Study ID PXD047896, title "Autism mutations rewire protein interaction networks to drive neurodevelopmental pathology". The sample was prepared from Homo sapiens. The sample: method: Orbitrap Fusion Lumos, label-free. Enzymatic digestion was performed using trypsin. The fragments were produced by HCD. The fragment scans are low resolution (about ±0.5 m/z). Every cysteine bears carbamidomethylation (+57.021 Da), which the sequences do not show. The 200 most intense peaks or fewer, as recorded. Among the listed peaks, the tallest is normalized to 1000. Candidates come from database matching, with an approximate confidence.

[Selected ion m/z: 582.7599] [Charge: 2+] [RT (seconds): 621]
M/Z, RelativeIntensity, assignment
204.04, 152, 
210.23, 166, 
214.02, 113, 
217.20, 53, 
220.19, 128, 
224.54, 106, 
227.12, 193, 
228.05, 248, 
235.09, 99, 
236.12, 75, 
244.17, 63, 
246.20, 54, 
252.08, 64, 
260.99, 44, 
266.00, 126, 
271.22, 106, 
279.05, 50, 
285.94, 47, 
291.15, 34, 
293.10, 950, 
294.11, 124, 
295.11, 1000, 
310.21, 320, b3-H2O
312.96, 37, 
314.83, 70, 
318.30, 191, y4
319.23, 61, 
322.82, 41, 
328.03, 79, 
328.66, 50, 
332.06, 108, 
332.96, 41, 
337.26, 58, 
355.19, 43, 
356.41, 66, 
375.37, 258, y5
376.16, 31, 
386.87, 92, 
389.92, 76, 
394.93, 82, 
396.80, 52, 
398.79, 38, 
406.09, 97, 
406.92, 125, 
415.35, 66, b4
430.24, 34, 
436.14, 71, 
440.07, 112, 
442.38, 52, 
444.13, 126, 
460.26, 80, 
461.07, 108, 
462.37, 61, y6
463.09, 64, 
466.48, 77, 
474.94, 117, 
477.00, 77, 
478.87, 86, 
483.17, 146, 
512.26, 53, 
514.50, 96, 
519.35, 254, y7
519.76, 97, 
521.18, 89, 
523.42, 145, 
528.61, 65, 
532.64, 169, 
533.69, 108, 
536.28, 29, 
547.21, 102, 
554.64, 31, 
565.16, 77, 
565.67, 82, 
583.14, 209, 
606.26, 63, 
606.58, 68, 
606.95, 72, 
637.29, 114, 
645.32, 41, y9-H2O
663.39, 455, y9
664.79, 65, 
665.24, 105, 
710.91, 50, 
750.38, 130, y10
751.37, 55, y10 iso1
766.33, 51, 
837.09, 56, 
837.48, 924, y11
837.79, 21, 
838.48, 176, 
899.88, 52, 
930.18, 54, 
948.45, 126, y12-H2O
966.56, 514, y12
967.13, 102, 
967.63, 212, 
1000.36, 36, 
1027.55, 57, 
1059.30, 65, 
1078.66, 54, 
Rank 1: TPESSGSGSGGGGK
Chance of being right: 99%
Other candidates: n/a
Chemical formula: C44H73N15O22 | Share of listed intensity explained: 27% | Cleavages seen: 8 of 13 | Species: Homo sapiens | Neutral mass: 1163.505 Da | Residues whose order the peaks leave open: T1-P2, G6-S7, G11-K14